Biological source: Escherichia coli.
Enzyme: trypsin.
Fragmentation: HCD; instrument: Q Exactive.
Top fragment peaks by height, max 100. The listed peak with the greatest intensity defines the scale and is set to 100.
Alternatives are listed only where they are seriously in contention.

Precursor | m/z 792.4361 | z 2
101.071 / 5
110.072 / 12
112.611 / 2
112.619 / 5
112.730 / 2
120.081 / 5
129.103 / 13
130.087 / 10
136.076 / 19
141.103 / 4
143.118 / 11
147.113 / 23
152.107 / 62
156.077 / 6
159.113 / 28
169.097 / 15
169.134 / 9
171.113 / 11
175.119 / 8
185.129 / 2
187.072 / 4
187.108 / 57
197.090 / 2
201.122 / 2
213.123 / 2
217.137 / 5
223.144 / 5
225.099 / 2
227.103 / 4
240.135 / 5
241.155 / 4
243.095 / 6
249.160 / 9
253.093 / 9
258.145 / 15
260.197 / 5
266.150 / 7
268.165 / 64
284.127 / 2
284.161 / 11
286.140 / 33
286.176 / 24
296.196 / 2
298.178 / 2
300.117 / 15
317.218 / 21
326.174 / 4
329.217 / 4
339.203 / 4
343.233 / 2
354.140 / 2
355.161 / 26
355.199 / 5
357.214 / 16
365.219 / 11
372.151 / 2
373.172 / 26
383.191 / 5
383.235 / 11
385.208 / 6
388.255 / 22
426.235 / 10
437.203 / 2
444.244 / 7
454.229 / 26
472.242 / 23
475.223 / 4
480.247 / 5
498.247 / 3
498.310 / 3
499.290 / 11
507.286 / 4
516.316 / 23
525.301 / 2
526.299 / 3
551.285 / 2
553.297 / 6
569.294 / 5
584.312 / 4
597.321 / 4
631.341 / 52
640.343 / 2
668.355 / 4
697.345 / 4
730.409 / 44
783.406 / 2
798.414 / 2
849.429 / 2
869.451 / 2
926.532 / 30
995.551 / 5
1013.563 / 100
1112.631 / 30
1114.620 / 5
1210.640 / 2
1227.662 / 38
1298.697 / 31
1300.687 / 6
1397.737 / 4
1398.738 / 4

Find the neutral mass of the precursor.
Take the m/z, subtract 1.00728, multiply what remains by 2, and you get 1582.858 Da.

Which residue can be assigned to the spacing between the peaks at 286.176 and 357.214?
Here the gap is 71.038, a match for alanine (A) with its residue mass of 71.037.

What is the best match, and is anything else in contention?
1. VSVADVSK[+68.0262]VDQAGLK - confident

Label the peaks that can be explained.
m/z 101.071: imm. Q
m/z 129.103: y1-H2O
m/z 130.087: y1-NH3
m/z 143.118: internal VA-CO
m/z 147.113: y1
m/z 159.113: a2
m/z 169.097: b2-H2O
m/z 171.113: internal VA
m/z 187.072: internal AD
m/z 187.108: b2
m/z 240.135: internal SVA-H2O
m/z 258.145: internal SVA
m/z 260.197: y2
m/z 266.150: internal SK[+68.0262]-H2O
m/z 268.165: b3-H2O
m/z 284.161: internal SK[+68.0262]
m/z 286.140: internal VAD
m/z 286.176: b3
m/z 296.196: internal K[+68.0262]V
m/z 317.218: y3
m/z 329.217: a4
m/z 339.203: b4-H2O
m/z 357.214: b4
m/z 372.151: internal DQAG
m/z 373.172: internal SVAD
m/z 385.208: internal VADV
m/z 388.255: y4
m/z 444.244: a5
m/z 454.229: b5-H2O
m/z 472.242: b5
m/z 499.290: y5-NH3
m/z 507.286: y9^2+
m/z 516.316: y5
m/z 553.297: b6-H2O
m/z 631.341: y6
m/z 730.409: y7
m/z 926.532: y8
m/z 995.551: y9-H2O
m/z 1013.563: y9
m/z 1112.631: y10
m/z 1210.640: y11-NH3
m/z 1227.662: y11
m/z 1298.697: y12

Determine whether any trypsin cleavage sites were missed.
Count: 0.

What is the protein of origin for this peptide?
PTS system glucose-specific EIICB component (ptsG, P69788), residues 427 to 441.

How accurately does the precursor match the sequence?
Error +0.6 ppm vs. calculated m/z 792.4356.

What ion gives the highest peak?
m/z 1013.563 is due to y9, that is, the last 9 residues (SKVDQAGLK), charge 1+.